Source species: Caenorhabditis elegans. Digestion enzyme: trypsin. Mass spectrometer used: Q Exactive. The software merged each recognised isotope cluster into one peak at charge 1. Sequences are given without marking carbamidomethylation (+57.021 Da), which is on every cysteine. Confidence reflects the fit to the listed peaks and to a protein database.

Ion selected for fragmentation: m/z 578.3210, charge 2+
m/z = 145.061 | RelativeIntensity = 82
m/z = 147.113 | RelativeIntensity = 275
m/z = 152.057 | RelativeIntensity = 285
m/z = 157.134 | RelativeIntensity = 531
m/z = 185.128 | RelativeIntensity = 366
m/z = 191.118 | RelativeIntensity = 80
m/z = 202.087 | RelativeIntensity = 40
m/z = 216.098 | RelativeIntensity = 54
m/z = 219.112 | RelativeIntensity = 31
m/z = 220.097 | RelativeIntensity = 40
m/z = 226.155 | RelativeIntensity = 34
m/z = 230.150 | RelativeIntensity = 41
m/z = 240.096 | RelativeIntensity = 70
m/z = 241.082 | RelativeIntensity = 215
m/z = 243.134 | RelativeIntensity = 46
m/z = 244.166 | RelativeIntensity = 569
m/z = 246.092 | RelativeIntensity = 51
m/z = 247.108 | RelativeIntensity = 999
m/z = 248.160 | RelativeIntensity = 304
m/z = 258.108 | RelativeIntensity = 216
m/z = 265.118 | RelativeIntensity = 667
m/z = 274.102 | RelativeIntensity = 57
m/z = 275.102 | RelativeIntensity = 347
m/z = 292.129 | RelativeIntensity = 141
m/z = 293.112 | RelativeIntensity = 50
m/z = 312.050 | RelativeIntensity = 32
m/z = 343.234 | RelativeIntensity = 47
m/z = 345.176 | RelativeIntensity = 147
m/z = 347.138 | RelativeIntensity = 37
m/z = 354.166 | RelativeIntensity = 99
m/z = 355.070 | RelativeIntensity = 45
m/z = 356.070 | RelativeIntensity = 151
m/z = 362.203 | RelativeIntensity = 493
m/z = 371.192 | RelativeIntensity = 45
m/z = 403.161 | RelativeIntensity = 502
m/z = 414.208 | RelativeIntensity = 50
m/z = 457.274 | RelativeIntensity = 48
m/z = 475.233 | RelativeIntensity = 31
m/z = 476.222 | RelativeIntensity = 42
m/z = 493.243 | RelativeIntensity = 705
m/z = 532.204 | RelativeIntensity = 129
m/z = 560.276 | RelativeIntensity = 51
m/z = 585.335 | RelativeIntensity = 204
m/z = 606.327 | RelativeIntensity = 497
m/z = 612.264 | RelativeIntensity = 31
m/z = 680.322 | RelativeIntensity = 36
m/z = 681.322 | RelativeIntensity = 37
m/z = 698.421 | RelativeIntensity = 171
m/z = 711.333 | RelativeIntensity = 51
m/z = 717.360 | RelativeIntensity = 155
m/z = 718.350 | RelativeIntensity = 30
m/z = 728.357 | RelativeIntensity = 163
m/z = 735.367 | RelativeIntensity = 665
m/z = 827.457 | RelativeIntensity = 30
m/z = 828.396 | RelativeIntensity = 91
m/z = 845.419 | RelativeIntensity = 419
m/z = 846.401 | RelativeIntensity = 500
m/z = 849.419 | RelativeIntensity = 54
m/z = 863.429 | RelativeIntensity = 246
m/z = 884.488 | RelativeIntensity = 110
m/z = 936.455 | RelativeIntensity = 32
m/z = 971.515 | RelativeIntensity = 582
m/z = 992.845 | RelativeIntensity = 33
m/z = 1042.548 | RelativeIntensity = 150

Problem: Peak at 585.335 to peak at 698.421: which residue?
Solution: A gap of 113.086 fits leucine or isoleucine (L/I), residue mass 113.084.

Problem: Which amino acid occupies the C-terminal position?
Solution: Lysine, i.e. K.

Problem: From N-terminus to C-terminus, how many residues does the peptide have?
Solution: 11 residues in total.

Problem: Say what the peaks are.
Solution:
  147.11 y1
  244.17 y2
  343.23 y3
  457.27 y4
  585.34 y5
  698.42 y6
  827.46 y7
  884.49 y8
  971.52 y9
  1042.55 y10
  185.13 b2
  226.16 y2-H2O
  157.13 a2
  216.10 int ASG
  274.10 int SGE
  371.19 int ELQ

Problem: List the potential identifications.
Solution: LASGELQNVPK (0.99)